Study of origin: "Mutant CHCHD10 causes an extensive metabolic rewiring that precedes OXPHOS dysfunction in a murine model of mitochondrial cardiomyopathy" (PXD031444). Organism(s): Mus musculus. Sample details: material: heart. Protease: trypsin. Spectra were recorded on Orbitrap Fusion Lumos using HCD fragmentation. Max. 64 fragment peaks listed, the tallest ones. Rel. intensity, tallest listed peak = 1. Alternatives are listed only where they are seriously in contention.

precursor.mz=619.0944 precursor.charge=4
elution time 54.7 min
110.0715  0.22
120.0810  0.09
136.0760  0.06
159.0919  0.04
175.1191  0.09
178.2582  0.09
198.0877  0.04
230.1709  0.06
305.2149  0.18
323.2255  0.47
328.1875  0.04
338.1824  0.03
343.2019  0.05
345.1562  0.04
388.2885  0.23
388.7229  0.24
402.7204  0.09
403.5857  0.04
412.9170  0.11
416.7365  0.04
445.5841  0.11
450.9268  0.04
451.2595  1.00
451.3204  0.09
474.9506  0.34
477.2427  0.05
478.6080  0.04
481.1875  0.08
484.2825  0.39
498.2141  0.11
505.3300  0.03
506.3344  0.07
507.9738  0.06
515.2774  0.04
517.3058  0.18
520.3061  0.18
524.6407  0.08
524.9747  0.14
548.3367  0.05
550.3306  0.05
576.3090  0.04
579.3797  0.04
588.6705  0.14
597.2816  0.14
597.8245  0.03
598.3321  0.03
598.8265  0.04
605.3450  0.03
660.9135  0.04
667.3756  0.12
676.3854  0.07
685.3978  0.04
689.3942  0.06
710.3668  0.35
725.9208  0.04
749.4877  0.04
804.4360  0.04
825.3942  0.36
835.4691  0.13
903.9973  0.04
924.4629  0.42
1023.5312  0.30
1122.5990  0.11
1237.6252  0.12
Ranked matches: {"(tmtpro)-NTFHK(tmtpro)DVVVDLVC(cam)YR": 0.99}
Mods: a TMTpro tag on the N-terminus, a TMTpro tag on K5 and carbamidomethylation on C13
Formula: C99[13C]14H179N25[15N]4O30S
Calculated mass: 2472.3444 Da
Mass error: +1.6 ppm
Share of listed intensity explained: 66%
Cleavages seen: 13 of 14
From protein: 2-oxoglutarate dehydrogenase complex component E1 (Ogdh, Q60597)
Taxon: Mus musculus
Precursor neutral mass: 2472.348 Da
Peaks accounted for: 110.0715 imm. H, 120.0810 imm. F, 136.0760 imm. Y, 175.1191 y1, 305.2149 cleaved tag, 328.1875 internal VDL, 338.1824 y2, 402.7204 b4++, 412.9170 b5+++, 451.2595 b6+++, 481.1875 y3-NH3, 484.2825 b7+++, 498.2141 y3, 517.3058 b8+++, 520.3061 b2, 548.3367 internal K(tmtpro)D, 550.3306 b9+++, 588.6705 b10+++, 597.2816 y4, 667.3756 b3, 676.3854 b6++, 685.3978 internal HK(tmtpro)D, 710.3668 y5, 725.9208 b7++, 804.4360 b4, 825.3942 y6, 835.4691 y11++, 903.9973 y12++, 924.4629 y7, 1023.5312 y8, 1122.5990 y9, 1237.6252 y10